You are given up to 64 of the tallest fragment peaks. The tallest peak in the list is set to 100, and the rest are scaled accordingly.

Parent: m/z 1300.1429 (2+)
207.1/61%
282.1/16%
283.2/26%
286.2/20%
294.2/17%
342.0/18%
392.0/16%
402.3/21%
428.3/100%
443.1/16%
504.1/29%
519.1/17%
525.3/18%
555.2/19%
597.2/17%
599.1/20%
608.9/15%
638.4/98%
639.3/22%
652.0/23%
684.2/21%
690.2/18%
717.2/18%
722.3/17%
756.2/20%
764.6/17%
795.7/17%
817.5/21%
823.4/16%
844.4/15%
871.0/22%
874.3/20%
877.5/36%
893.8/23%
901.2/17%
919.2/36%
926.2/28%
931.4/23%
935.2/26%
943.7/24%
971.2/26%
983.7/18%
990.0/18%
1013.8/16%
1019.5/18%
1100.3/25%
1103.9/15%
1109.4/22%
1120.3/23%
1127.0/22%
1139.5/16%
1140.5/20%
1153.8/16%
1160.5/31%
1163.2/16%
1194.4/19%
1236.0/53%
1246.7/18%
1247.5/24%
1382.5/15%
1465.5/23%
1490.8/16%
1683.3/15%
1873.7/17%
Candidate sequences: {"AYVEGSDDPEVSLENQEVPLPAIK": "60%"}
Observed mass: 2598.271 Da
Labelled peaks: 207.1 a2+ | 428.3 y4+ | 638.4 y6+ | 639.3 y6+ iso1 | 722.3 b7+

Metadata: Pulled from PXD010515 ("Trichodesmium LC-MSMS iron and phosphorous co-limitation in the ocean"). Organism(s): Trichodesmium erythraeum IMS101. Recorded for this sample: strain: IMS101. The protease used was trypsin. The mass spectrometer was Orbitrap Fusion. Expect fragment mass errors of up to 0.5 m/z.